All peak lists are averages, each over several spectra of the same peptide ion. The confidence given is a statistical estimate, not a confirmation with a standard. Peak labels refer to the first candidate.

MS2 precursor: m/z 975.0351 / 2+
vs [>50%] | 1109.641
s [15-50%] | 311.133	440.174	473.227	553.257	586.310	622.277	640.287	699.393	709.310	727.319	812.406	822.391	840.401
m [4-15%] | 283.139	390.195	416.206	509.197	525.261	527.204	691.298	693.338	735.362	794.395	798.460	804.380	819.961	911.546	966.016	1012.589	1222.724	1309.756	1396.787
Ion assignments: [(416.206, "y4"), (473.227, "y5 +G"), (586.310, "y6 +I"), (699.393, "y7 +L"), (798.460, "y8 +V"), (911.546, "y9 +L"), (1012.589, "y10 +T"), (1109.641, "y11 +P"), (1222.724, "y12 +L"), (1309.756, "y13 +S"), (1396.787, "y14 +S"), (819.961, "y16^2 +EL"), (311.133, "b2 +YF"), (440.174, "b3 +E"), (553.257, "b4 +L"), (640.287, "b5 +S"), (727.319, "b6 +S"), (840.401, "b7 +L"), (622.277, "b5-H2O"), (709.310, "b6-H2O"), (822.391, "b7-H2O"), (283.139, "a2"), (525.261, "a4"), (812.406, "a7"), (966.016, "p-H2O^2"), (390.195, "internal FEL")]
ID: YFELSSLPTLVLIGPDGK
Reliability: 99%
Calculated monoisotopic mass: 1948.0557 Da
Bond coverage: 13 of 17
Order taken from the database: Y1-F2, P15-K18

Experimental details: The sample analysed here came from Zea mays. The fragmentation method was CID.